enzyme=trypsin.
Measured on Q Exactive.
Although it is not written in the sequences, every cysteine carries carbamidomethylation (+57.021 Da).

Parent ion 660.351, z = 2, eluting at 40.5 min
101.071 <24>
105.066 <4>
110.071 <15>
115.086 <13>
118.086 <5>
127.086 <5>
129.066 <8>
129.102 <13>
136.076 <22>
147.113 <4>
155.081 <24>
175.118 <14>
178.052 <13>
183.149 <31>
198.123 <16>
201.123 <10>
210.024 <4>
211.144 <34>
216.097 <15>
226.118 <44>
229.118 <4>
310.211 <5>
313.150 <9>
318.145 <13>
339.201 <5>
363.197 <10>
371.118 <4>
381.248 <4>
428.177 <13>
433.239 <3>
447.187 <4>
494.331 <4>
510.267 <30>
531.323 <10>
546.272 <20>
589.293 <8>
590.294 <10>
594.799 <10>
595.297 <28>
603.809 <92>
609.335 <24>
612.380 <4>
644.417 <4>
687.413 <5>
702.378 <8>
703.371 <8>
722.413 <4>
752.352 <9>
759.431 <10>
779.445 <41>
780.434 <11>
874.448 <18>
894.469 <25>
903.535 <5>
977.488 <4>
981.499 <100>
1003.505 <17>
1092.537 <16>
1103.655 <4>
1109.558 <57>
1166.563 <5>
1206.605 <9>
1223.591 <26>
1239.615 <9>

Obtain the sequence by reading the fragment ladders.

Precursor m/z 660.351 at 2+ works out to 1318.687 Da neutral mass.

In the y series, reading runs from the C-terminus and begins at water plus a proton (19.018):
y1 175.118: +156.100 = R
y3 363.197: +188.079 = a gap (could be G + M, or S + T, in either order)
y4 510.267: +147.070 = F
y5 609.335: +99.068 = V
y6 722.413: +113.078 = L/I
y7 779.445: +57.032 = G
y8 894.469: +115.024 = D
y9 981.499: +87.030 = S
y10 1109.558: +128.059 = Q
y11 1206.605: +97.047 = P
From the end of the y ladder to the whole peptide (MH+): 113.09 = L/I

In the b series, reading runs from the N-terminus and begins at a proton (1.007):
b2 211.144: +210.137 = a gap (could be L/I + P, in either order)
b3 339.201: +128.057 = Q

These singly charged ions give only part of the sequence: LPQSDGLVF{188.079}R. Leu and Ile weigh the same, so both are written L.

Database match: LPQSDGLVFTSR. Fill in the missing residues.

188.079: TS, 188.080 by calculation
Peptide mass: 1318.688 Da (calculated).

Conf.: 0.99
Fragment annotation: 101.071 = immonium Q | 175.118 = y1 | 183.149 = a2 | 198.123 = int(PQ-CO) | 211.144 = b2 | 216.097 = int(QS) | 226.118 = int(PQ) | 313.150 = int(PQS) | 339.201 = b3 | 363.197 = y3 | 428.177 = int(PQSD) | 510.267 = y4 | 546.272 = y10-H2O^2 | 594.799 = y11-H2O^2 | 595.297 = y11-NH3^2 | 603.809 = y11^2 | 609.335 = y5 | 722.413 = y6 | 779.445 = y7 | 894.469 = y8 | 981.499 = y9 | 1092.537 = y10-NH3 | 1109.558 = y10 | 1206.605 = y11